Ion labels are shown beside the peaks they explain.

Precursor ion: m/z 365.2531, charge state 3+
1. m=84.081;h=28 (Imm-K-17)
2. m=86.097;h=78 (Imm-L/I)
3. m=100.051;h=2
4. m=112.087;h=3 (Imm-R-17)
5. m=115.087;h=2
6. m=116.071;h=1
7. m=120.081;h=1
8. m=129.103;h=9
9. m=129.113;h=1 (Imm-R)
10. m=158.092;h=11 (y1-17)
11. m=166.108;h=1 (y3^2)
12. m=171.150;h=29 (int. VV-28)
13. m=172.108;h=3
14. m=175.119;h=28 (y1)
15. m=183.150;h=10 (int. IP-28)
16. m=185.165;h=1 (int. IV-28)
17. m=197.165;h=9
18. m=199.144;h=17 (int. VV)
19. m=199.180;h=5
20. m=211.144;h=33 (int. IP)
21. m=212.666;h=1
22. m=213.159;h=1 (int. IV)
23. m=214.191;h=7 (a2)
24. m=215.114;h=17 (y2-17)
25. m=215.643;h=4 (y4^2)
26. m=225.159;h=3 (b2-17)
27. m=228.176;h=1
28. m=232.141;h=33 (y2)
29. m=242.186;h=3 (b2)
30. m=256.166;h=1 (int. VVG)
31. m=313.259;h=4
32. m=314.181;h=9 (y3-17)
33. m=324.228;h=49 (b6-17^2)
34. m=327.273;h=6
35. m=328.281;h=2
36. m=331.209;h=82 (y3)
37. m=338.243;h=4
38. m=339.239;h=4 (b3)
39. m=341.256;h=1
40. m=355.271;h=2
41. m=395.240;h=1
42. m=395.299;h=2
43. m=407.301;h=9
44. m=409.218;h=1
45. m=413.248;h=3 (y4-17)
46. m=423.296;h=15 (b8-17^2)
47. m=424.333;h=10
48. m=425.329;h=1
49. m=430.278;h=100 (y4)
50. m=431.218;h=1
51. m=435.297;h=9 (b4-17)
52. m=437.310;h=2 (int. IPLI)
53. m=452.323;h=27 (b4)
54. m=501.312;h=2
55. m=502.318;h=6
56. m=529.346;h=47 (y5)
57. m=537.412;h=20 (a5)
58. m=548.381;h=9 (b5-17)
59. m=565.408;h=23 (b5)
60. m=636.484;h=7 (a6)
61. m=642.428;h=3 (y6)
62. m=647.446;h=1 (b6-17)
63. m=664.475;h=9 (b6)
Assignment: KIPLIVVVGR
Confidence in the match: 99%
Theoretical neutral mass: 1092.7383 Da
Matched intensity: 89%
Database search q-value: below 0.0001
From protein: Threonine--tRNA ligase (thrS, Q0RTX6)
Location: 614-623
Taxon: Frankia alni
Measured neutral mass: 1092.737 Da

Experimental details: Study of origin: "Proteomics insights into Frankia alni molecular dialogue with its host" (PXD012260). The analysed material came from Frankia alni ACN14a. Proteomic profiling of the nitrogen-fixing actinobacterium Frankia alni ACN14a to define proteins involved in its molecular dialogue with its actinorhizal plant host. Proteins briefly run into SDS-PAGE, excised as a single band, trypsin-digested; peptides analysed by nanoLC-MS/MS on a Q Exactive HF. Recorded for this sample: strain: ACN14a. Peptides were produced with trypsin as the protease.